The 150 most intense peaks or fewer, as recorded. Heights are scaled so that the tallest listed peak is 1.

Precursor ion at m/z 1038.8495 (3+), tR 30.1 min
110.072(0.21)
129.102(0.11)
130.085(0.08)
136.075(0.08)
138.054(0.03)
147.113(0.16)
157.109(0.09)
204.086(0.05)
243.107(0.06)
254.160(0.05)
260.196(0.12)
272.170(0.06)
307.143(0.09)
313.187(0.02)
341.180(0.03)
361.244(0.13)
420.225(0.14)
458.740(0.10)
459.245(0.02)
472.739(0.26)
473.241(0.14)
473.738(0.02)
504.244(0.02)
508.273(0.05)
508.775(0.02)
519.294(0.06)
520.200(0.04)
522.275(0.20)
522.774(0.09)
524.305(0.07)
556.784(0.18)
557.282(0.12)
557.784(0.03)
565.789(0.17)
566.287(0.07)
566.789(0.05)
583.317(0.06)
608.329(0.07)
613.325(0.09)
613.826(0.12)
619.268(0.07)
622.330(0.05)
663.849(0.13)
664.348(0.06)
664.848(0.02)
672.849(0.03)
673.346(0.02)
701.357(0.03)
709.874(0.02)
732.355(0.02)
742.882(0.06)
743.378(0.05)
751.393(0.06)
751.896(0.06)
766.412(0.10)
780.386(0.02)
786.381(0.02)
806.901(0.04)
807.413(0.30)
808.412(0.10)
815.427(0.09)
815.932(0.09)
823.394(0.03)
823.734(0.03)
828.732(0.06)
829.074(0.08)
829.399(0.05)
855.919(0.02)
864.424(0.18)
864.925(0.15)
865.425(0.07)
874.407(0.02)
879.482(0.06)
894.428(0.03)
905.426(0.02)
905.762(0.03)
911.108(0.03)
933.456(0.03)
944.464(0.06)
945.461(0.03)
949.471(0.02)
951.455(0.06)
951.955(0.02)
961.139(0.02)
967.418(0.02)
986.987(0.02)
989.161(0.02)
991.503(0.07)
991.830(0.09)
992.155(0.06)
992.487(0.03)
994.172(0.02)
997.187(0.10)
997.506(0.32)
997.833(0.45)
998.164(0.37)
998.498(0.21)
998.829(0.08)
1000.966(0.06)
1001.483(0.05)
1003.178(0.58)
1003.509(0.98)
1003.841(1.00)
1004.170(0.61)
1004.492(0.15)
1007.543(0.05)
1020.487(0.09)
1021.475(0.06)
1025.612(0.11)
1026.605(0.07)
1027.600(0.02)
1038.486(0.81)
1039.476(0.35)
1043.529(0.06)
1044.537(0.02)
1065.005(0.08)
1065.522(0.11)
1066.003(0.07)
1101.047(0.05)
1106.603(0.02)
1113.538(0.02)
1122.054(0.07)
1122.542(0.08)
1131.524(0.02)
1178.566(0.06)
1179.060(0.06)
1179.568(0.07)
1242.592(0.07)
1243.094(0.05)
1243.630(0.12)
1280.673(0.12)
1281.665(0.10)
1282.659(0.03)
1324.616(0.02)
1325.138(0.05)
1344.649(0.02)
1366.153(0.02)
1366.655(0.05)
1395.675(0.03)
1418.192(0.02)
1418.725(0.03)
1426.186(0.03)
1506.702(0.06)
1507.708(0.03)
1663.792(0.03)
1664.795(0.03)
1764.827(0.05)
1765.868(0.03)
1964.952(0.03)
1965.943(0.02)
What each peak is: -
Putative IDs: unknown

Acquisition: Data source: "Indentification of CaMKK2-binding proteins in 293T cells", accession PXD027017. Derived from Homo sapiens. Recorded for this sample: strain: HEK293T; material: cells; genotype: overexpression of Flag-CaMKK2; treatment: pull-down with bait Flag-CaMKK2; extract: anti-Flag immunoprecipitate. Enzyme: trypsin. The spectra come from Q Exactive, and fragmentation was by HCD.